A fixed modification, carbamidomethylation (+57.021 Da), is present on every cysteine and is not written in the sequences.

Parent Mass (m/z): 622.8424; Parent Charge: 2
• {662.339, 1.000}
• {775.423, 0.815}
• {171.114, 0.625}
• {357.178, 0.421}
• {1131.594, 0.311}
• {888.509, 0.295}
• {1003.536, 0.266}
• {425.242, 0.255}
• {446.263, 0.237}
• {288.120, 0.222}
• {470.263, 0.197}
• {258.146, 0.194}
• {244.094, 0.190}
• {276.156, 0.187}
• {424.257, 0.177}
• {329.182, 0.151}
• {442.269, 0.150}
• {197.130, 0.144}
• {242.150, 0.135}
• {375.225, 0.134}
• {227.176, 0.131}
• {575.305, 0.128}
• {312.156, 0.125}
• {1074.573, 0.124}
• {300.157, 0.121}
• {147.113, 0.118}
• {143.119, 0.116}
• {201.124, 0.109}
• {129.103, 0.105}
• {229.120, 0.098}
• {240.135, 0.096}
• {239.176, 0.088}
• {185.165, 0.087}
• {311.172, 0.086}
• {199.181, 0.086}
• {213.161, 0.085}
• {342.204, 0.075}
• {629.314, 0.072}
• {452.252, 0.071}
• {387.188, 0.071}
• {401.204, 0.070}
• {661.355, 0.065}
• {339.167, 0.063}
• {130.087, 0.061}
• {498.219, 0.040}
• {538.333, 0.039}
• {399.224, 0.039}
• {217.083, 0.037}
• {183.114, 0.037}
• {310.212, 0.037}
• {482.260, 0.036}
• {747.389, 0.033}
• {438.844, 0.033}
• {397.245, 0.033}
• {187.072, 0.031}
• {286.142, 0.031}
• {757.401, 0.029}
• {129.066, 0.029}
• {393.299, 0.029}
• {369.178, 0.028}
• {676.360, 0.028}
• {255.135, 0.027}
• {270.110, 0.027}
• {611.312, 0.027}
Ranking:
  LGADLLSEAVQ(+0.98)K | 0.99
PTMs: deamidation on Q11
Explained intensity: 80%
Bond coverage: 11 of 11
From protein: Probable ATP-dependent RNA helicase DDX59 (DDX59, Q5T1V6)
Residues: 455-466
Taxon: Homo sapiens
Precursor neutral mass: 1243.670 Da
Residues whose order the peaks leave open: none
Peak identities: int. GA at 129.066; y1-18 at 129.103; y1-17 at 130.087; a2 at 143.119; y1 at 147.113; b2 at 171.114; int. LS-18 at 183.114; int. AD at 187.072; int. LL-28 at 199.181; int. LS at 201.124; int. SE at 217.083; int. LL at 227.176; int. DL at 229.120; b3 at 242.150; int. GAD at 244.094; y2-18 at 258.146; int. SEA-18 at 270.110; y2 at 276.156; int. SEA at 288.120; int. ADL at 300.157; a4 at 329.182; b4-18 at 339.167; int. DLL at 342.204; b4 at 357.178; y3 at 375.225; int. SEAV at 387.188; int. LSEA at 401.204; a5 at 442.269; y4 at 446.263; b5-18 at 452.252; b5 at 470.263; y5 at 575.305; y6 at 662.339; y7 at 775.423; y8 at 888.509; y9 at 1003.536; y10 at 1074.573; y11 at 1131.594

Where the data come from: Derived from Homo sapiens. Proteolytic enzyme: trypsin. Spectra were acquired by HCD fragmentation.